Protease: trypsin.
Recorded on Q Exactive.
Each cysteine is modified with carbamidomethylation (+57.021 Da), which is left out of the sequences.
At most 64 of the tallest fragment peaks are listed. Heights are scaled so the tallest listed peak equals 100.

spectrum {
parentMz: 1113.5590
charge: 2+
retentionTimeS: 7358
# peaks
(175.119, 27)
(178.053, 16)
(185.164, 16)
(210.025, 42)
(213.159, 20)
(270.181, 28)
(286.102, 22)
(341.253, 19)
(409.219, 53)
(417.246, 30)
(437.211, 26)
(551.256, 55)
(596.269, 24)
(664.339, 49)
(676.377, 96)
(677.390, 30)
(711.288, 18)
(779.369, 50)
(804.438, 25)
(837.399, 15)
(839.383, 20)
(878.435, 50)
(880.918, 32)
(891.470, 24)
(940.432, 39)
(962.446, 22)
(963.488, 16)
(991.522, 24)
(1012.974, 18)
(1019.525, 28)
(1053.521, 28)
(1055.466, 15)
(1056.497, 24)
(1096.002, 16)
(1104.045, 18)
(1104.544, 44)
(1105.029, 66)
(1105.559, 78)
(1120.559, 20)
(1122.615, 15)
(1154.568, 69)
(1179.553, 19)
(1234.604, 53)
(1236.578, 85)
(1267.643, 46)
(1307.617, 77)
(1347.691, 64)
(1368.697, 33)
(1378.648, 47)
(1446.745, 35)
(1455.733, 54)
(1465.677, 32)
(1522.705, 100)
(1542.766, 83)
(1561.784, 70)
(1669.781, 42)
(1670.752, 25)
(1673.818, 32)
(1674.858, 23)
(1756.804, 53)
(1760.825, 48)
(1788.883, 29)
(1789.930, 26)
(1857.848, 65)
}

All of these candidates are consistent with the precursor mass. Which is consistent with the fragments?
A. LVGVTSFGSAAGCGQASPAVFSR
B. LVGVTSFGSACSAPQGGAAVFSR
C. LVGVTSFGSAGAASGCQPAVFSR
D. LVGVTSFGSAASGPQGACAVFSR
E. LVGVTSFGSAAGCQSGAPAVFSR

The answer is E. b and y ions with a match: 15 for A, 11 for B, 14 for C, 12 for D and 17 for E.

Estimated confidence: 0.90
Explained peaks: 175.119 = y1; 185.164 = a2; 213.159 = b2; 270.181 = b3; 409.219 = y3; 676.377 = y6; 804.438 = y8; 891.470 = y9; 1019.525 = y10; 1104.544 = p-18(2+); 1105.029 = p-17(2+); 1179.553 = y11; 1236.578 = y12; 1307.617 = y13; 1378.648 = y14; 1465.677 = y15; 1522.705 = y16; 1669.781 = y17; 1756.804 = y18; 1857.848 = y19